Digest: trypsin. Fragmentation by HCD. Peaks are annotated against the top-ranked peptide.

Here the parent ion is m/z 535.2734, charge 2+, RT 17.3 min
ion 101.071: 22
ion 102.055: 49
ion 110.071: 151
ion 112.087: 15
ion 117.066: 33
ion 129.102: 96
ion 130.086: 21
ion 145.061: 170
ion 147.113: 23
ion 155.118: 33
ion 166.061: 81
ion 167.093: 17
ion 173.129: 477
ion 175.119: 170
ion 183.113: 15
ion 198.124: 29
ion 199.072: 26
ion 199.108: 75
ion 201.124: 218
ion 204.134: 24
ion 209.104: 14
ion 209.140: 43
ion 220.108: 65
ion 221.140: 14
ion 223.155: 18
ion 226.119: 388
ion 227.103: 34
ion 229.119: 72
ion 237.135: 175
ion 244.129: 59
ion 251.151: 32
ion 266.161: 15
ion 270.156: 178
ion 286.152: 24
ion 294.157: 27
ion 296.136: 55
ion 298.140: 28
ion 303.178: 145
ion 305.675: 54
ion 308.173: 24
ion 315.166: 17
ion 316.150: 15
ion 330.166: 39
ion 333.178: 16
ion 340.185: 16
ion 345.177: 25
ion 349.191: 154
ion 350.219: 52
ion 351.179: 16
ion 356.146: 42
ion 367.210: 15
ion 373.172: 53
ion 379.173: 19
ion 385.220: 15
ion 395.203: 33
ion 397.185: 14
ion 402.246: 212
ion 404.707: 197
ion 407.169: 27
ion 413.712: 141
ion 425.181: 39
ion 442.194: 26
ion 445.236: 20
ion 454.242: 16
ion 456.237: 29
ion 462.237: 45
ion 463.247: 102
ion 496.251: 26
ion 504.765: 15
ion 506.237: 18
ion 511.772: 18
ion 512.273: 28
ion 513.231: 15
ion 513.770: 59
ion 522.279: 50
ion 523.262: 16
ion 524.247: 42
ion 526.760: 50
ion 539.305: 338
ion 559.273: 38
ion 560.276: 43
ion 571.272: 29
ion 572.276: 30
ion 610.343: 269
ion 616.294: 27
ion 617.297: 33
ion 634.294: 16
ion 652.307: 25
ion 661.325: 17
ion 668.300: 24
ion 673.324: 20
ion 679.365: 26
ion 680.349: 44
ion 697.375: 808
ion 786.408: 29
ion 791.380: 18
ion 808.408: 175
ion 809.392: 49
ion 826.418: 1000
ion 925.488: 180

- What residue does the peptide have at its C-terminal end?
  Arginine, i.e. R.

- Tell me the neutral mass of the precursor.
  Result 1068.532 Da; calc: (m/z − 1.00728) × 2.

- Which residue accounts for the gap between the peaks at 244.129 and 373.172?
  The distance between the peaks is 129.043, which fits the residue mass of glutamate (E), 129.043.

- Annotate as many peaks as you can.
  y1 +R = 175.119 | y2 +Q = 303.178 | y3 +V = 402.246 | y4 +H = 539.305 | y4++ = 270.156 | y5 +A = 610.343 | y5++ = 305.675 | y6 +S = 697.375 | y6++ = 349.191 | y7 +E = 826.418 | y7++ = 413.712 | y8 +V = 925.488 | y8++ = 463.247 | b1 +(carb)-T = 145.061 | b2 +V = 244.129 | b3 +E = 373.172 | b6 +SAH = 668.300 | y2-NH3 = 286.152 | y3-NH3 = 385.220 | y4-NH3 = 522.279 | y6-H2O = 679.365 | y6-NH3 = 680.349 | y6-H2O++ = 340.185 | y7-H2O = 808.408 | y7-NH3 = 809.392 | y7-H2O++ = 404.707 | y8-H2O++ = 454.242 | b2-H2O = 226.119 | b4-H2O = 442.194 | b5-H2O = 513.231 | a1 = 117.066 | a3 = 345.177 | parent-NH3++ = 526.760 | internal-VE-CO = 201.124 | internal-AH = 209.104 | internal-HV-CO = 209.140 | internal-VE = 229.119 | internal-HV = 237.135 | internal-SAH = 296.136 | internal-VES-H2O = 298.140 | internal-AHV = 308.173 | internal-VES = 316.150 | internal-SAHV = 395.203 | internal-ESAH = 425.181 | imm Q = 101.071 | imm E = 102.055 | imm H = 110.071 | imm R-NH3 = 112.087

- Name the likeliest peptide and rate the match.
  (carb)-TVESAHVQR
Conf.: 99%
Not ruled out: none